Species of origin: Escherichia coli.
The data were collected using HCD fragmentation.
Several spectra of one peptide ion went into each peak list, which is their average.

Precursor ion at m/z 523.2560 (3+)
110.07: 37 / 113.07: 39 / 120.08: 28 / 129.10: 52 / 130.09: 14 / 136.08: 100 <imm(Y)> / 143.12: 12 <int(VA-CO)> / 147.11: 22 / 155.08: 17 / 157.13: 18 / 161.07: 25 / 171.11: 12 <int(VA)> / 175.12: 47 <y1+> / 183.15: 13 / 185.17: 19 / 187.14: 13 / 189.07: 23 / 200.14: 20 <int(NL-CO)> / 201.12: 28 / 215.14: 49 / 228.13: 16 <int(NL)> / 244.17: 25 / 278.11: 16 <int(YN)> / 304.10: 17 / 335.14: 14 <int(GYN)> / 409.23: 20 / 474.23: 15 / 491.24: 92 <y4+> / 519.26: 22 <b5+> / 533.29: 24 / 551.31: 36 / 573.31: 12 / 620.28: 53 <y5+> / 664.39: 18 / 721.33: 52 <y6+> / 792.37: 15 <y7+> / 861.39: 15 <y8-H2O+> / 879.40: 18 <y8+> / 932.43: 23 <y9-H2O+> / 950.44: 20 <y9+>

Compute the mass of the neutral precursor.
1566.746 Da, i.e. (m/z − 1.00728) × 3.

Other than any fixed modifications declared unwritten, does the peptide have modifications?
No, none.

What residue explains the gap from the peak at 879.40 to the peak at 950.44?
Spacing 71.04 -> alanine (A), residue mass 71.04.

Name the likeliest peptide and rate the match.
AGYNLVASATEGQMR, 99%

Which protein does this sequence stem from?
D-alanyl-D-alanine carboxypeptidase DacA (dacA, P0AEB2), residues 249 to 263.

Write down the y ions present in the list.
y1, y4, y5, y6, y7, y8 and y9.